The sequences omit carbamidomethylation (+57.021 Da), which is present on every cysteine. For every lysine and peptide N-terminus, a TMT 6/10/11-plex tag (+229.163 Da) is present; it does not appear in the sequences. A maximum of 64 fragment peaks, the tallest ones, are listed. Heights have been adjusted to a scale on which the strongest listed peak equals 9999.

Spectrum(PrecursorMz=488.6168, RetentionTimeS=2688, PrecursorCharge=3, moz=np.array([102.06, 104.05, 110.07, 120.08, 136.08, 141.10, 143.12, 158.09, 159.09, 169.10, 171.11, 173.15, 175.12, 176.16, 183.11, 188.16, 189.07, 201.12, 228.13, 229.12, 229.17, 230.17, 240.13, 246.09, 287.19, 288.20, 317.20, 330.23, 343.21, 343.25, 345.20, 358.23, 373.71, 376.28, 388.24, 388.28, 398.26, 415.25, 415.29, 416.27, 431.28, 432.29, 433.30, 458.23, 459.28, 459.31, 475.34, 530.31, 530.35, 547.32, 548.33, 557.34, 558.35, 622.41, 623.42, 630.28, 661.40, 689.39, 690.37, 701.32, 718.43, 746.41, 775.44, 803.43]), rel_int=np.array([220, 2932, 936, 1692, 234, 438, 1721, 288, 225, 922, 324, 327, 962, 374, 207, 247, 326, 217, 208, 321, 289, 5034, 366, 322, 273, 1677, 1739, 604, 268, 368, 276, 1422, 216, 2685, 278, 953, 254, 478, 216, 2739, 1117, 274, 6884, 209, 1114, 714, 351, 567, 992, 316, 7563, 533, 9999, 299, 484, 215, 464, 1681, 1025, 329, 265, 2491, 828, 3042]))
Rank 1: SVAAMGGIDGK, probability 99%
PTMs: only the fixed ones; Molecular formula: C57[13C]8H112N14[15N]2O19S; Share of listed intensity explained: 72%; Backbone bonds with an ion: 9 of 10; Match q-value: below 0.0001; Species: Mus musculus; Measured neutral mass: 1462.829 Da
Fragment assignments: 104.05 [immonium M], 143.12 [int VA-CO], 171.11 [int VA], 189.07 [int MG], 201.12 [int ID-CO], 228.13 [int GGI], 229.12 [int ID], 230.17 [cleaved tag], 246.09 [int MGG], 317.20 [b1], 376.28 [y1], 388.28 [a2], 398.26 [b2-H2O], 416.27 [b2], 433.30 [y2], 459.31 [a3], 530.31 [y3-H2O], 530.35 [a4], 548.33 [y3], 558.35 [b4], 689.39 [b5], 718.43 [y5], 746.41 [b6], 803.43 [b7]

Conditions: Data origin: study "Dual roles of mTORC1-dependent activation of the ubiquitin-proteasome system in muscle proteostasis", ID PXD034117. The specimen is from Mus musculus. Experimental condition: material: skeletal muscle. Protein digestion was performed with trypsin. Measured on Q Exactive HF.